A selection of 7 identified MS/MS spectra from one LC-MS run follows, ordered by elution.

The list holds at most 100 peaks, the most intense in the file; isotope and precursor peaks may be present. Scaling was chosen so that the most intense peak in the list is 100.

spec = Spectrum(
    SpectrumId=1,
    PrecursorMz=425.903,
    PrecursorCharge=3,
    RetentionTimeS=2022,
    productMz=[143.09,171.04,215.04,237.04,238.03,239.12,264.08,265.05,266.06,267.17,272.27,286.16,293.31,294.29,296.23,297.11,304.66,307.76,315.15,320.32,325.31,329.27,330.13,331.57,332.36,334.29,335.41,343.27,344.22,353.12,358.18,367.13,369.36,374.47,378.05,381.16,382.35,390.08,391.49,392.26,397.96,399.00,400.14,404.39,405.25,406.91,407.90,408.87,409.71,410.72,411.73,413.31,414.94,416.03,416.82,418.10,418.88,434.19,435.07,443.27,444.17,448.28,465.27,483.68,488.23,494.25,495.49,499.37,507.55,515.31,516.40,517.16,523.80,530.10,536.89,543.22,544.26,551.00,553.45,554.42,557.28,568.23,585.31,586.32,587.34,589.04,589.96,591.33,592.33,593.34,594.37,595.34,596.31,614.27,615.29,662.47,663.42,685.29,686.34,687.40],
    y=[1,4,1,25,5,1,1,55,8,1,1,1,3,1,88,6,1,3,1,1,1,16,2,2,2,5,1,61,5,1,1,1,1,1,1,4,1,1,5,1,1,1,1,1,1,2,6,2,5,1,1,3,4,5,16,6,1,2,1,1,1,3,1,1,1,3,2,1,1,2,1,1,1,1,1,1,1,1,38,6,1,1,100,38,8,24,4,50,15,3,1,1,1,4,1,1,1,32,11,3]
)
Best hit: VADKEAAPLYAK
How sure: near certain, 99%
Neutral mass: 1274.687 Da
Order taken from the database: D3-A6, Y10-K12
Ions assigned:
171.04 b2
296.23 y5^2+
307.76 b6^2+
343.27 b7^2+
381.16 y3
382.35 y3 isotope
448.28 b9^2+
494.25 y4
553.45 y10^2+
589.04 y11^2+
591.33 y5
592.33 y5 isotope
614.27 b6
615.29 b6 isotope
685.29 b7
686.34 b7 isotope

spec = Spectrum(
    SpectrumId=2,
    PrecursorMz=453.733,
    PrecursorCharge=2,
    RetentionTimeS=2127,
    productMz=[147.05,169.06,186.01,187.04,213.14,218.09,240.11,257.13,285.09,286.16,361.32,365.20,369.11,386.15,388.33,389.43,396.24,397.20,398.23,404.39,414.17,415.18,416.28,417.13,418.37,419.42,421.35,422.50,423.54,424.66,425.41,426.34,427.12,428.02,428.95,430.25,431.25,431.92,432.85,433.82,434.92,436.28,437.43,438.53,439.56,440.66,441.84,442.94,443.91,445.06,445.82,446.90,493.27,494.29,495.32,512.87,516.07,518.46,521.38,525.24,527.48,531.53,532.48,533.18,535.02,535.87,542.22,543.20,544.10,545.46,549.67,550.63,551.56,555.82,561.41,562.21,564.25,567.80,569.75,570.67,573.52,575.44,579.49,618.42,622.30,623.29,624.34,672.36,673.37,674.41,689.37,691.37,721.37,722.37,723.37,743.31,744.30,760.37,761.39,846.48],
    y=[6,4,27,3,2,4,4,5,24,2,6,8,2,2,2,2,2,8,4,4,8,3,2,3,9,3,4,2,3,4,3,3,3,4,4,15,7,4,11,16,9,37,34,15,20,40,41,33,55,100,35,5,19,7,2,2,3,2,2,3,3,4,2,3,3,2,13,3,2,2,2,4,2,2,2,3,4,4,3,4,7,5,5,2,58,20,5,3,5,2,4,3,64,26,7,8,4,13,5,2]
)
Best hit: ANVEQFAK
How sure: very likely, 90%
Neutral mass: 905.451 Da
Order taken from the database: none
Ions assigned:
147.05 y1
169.06 b2-17
186.01 b2
218.09 y2
257.13 a3
285.09 b3
365.20 y3
396.24 b4-18
397.20 b4-17
414.17 b4
415.18 b4 isotope
418.37 y7^2+
445.06 p-18^2+
493.27 y4
494.29 y4 isotope
525.24 b5-17
542.22 b5
543.20 b5 isotope
622.30 y5
623.29 y5 isotope
672.36 b6-17
689.37 b6
721.37 y6
722.37 y6 isotope
743.31 b7-17
744.30 b7-17 isotope
760.37 b7
761.39 b7 isotope

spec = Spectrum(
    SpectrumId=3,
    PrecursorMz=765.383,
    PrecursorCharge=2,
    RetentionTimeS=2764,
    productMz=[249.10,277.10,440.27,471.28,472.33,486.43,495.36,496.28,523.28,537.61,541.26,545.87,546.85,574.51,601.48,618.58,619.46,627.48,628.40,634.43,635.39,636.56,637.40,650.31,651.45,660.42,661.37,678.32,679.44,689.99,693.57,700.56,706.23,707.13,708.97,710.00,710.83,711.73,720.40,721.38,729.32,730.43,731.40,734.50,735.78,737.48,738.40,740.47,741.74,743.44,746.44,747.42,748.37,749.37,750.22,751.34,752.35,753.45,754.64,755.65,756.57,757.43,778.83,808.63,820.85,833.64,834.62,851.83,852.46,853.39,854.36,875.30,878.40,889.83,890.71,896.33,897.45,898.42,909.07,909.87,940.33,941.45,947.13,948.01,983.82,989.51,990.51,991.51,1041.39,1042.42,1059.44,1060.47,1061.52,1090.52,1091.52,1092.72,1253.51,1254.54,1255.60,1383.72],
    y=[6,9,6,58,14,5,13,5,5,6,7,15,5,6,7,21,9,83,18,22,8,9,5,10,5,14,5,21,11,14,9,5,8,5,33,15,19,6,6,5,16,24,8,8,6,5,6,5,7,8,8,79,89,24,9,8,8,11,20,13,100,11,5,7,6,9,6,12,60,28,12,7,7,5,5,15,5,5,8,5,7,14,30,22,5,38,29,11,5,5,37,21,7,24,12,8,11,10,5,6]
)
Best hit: IYYTHSMYPGGLK
How sure: near certain, 99%
Neutral mass: 1528.751 Da
Order taken from the database: S6-M7, P9-L12
Ions assigned:
249.10 a2
277.10 b2
440.27 b3
471.28 y5
472.33 y5 isotope
495.36 y9^2+
523.28 b4-18
541.26 b4
545.87 y10^2+
627.48 y11^2+
634.43 y6
635.39 y6 isotope
650.31 a5
678.32 b5
679.44 b5 isotope
708.97 y12^2+
747.42 b6-18 or y7-18
748.37 y7-17 or b6-17
756.57 p-18^2+
852.46 y8
853.39 y8 isotope
878.40 b7-18
896.33 b7
897.45 b7 isotope
989.51 y9
990.51 y9 isotope
1041.39 b8-18
1059.44 b8
1060.47 b8 isotope
1090.52 y10
1091.52 y10 isotope
1253.51 y11
1254.54 y11 isotope
1383.72 b12

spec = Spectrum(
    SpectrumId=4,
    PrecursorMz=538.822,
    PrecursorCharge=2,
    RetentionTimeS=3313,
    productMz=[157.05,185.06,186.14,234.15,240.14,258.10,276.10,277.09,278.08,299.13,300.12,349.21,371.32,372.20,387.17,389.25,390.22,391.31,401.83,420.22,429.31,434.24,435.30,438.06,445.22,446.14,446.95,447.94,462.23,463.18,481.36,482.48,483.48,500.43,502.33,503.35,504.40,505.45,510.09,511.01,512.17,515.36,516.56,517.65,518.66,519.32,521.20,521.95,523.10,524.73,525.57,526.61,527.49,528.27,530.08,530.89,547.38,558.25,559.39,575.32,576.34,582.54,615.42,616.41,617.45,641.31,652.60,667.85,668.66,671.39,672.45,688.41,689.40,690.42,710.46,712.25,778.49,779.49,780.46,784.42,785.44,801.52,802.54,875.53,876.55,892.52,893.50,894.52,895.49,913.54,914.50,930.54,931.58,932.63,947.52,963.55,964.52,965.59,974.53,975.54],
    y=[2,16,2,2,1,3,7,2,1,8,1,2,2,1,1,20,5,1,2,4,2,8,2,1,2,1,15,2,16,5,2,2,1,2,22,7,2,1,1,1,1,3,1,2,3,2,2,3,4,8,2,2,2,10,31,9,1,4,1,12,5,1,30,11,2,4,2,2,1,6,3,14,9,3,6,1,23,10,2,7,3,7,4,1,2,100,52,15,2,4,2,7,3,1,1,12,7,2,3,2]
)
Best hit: IANYLLIEK
How sure: near certain, 99%
Neutral mass: 1075.629 Da
Order taken from the database: none
Ions assigned:
157.05 a2
185.06 b2
258.10 y2-18
276.10 y2
299.13 b3
371.32 y3-18
389.25 y3
390.22 y3 isotope
434.24 a4
445.22 b4-17
446.95 y7^2+
462.23 b4
463.18 b4 isotope
502.33 y4
503.35 y4 isotope
530.08 p-18^2+
558.25 b5-17
559.39 b5-17 isotope
575.32 b5
576.34 b5 isotope
615.42 y5
616.41 y5 isotope
671.39 b6-17
672.45 b6-17 isotope
688.41 b6
778.49 y6
779.49 y6 isotope
784.42 b7-17
785.44 b7-17 isotope
801.52 b7
802.54 b7 isotope
892.52 y7
893.50 y7 isotope
913.54 b8-17
914.50 b8-17 isotope
930.54 b8
931.58 b8 isotope
963.55 y8
964.52 y8 isotope

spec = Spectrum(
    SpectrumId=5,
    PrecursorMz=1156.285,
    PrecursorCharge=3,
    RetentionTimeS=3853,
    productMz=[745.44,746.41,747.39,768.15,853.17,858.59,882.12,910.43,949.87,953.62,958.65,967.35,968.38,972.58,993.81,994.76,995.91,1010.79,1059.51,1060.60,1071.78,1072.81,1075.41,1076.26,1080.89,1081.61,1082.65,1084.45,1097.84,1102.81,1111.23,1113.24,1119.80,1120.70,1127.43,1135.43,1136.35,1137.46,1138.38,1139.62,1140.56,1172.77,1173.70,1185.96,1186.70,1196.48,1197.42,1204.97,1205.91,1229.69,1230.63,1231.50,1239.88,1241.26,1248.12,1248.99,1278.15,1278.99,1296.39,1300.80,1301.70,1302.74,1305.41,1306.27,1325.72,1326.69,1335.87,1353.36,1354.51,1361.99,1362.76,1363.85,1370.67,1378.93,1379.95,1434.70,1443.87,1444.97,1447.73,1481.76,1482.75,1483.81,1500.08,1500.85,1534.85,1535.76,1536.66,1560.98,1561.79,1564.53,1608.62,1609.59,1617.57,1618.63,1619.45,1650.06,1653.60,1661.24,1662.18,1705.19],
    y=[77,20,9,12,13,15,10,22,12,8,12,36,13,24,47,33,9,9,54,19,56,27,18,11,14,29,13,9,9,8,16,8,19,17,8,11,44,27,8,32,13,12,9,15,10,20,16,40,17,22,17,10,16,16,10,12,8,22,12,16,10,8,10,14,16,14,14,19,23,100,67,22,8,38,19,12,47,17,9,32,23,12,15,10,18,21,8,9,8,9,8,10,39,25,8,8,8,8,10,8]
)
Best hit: IINQLESNGQVERPALGISM(ox)AGLSNLPSDVISK
How sure: near certain, 99%
Neutral mass: 3465.833 Da
Order taken from the database: I1-Q4, L5-E6, S7-N8, G9-V11, P14-L16, P27-V30
Ions assigned:
745.44 y7
746.41 y7 isotope
853.17 y17^2+
858.59 y8
882.12 b16^2+
910.43 b17^2+
967.35 b18^2+
972.58 y9
993.81 y20^2+
1010.79 b19^2+
1059.51 y10
1060.60 y10 isotope
1071.78 y21^2+
1119.80 b21^2+
1136.35 y22^2+
1172.77 y11
1173.70 y11 isotope
1204.97 b23^2+
1229.69 y12
1230.63 y12 isotope
1248.12 b24^2+
1278.15 y25^2+
1300.80 y13
1301.70 y13 isotope
1305.41 b25^2+
1325.72 b12
1326.69 b12 isotope
1361.99 b26^2+
1378.93 y27^2+
1447.73 y14
1481.76 b13
1482.75 b13 isotope
1500.08 y29^2+
1534.85 y15
1535.76 y15 isotope
1560.98 b30^2+
1608.62 b31-18^2+
1617.57 b31^2+
1661.24 b32^2+

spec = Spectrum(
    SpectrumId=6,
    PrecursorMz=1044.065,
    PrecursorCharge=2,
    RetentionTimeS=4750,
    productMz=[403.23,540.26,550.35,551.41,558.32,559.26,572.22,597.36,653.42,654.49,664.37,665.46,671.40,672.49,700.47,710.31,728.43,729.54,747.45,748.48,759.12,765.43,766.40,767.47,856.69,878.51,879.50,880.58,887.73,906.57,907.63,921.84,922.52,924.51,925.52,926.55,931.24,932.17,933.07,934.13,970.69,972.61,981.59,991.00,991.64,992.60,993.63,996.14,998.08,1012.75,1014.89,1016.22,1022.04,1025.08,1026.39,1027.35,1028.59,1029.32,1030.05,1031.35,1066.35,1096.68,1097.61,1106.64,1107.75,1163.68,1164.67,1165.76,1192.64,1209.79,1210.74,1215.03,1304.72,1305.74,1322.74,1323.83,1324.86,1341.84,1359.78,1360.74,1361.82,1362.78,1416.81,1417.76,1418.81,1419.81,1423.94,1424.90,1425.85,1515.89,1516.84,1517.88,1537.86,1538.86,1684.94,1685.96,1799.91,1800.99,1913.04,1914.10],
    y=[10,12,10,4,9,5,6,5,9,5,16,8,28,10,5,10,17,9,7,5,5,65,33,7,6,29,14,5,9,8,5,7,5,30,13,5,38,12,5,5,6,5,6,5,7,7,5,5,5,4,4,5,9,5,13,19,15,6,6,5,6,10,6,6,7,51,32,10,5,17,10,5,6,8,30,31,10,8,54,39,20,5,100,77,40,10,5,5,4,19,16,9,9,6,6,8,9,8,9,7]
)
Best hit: LISEEVGPVGDIITNFDIR
How sure: very likely, 90%
Neutral mass: 2086.115 Da
Order taken from the database: P8-V9
Ions assigned:
403.23 y3
550.35 y4
551.41 y4 isotope
572.22 b5
653.42 b6-18
654.49 b6-18 isotope
664.37 y5
665.46 y5 isotope
671.40 b6
672.49 b6 isotope
700.47 a7
710.31 b7-18
728.43 b7
729.54 b7 isotope
747.45 y6-18
765.43 y6
766.40 y6 isotope
878.51 y7
879.50 y7 isotope
887.73 y16^2+
906.57 b9-18
907.63 b9-18 isotope
924.51 b9
925.52 b9 isotope
931.24 y17^2+
981.59 b10
991.64 y8
1096.68 b11
1097.61 b11 isotope
1106.64 y9
1163.68 y10
1164.67 y10 isotope
1192.64 b12-17
1209.79 b12
1210.74 b12 isotope
1304.72 b13-18
1305.74 b13-17
1322.74 b13
1323.83 b13 isotope
1341.84 y12-18
1359.78 y12
1360.74 y12 isotope
1416.81 y13
1417.76 y13 isotope
1423.94 b14
1424.90 b14 isotope
1515.89 y14
1516.84 y14 isotope
1537.86 b15
1538.86 b15 isotope
1684.94 b16
1685.96 b16 isotope
1799.91 b17
1800.99 b17 isotope
1913.04 b18
1914.10 b18 isotope

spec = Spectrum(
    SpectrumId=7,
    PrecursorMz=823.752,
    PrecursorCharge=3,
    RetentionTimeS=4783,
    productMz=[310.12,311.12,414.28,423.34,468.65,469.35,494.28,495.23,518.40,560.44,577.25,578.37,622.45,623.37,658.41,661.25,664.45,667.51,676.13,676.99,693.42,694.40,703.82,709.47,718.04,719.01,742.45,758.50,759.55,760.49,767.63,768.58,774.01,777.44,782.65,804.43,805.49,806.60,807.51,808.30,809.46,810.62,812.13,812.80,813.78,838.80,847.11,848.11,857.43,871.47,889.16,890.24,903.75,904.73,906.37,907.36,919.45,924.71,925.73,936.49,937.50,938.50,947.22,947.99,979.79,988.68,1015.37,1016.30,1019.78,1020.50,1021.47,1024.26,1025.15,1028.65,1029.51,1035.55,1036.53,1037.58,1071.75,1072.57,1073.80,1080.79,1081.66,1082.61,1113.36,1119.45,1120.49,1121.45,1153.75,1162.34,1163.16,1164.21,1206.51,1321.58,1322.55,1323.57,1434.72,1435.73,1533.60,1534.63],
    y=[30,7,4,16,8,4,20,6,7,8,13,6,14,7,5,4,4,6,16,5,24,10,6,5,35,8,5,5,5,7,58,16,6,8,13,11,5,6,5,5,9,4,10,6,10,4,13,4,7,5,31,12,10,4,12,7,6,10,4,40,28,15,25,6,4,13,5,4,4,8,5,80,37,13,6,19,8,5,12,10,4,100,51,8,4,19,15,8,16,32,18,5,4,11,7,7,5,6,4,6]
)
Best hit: IDNAYSLENVSDIVNEAQALYK
How sure: very likely, 90%
Neutral mass: 2468.234 Da
Order taken from the database: I1-A4, N15-E16
Ions assigned:
310.12 y2
414.28 b4
423.34 y3
494.28 y4
495.23 y4 isotope
518.40 y9^2+
577.25 b5
578.37 b5 isotope
622.45 y5
676.13 y12^2+
693.42 y6
694.40 y6 isotope
718.04 b13^2+
767.63 b14^2+
777.44 b7
782.65 y14^2+
804.43 y7-18
847.11 y15^2+
889.16 b16^2+
903.75 y16^2+
906.37 b8
907.36 b8 isotope
919.45 y8-17
924.71 b17^2+
936.49 y8
937.50 y8 isotope
947.22 y17^2+
988.68 b18^2+
1020.50 b9
1021.47 b9 isotope
1024.26 b19^2+
1028.65 y18^2+
1035.55 y9
1036.53 y9 isotope
1071.75 b20-18^2+
1080.79 b20^2+
1119.45 b10
1120.49 b10 isotope
1162.34 b21^2+
1206.51 b11
1321.58 b12
1322.55 b12 isotope
1434.72 b13

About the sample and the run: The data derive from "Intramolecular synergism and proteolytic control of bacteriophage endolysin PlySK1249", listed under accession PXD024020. The study's record names Streptococcus agalactiae FSL S3-026 and Streptococcus dysgalactiae subsp. equisimilis SK1249. Proteolysis was carried out with trypsin. Fragment masses are of low resolution, good to about 0.5 m/z.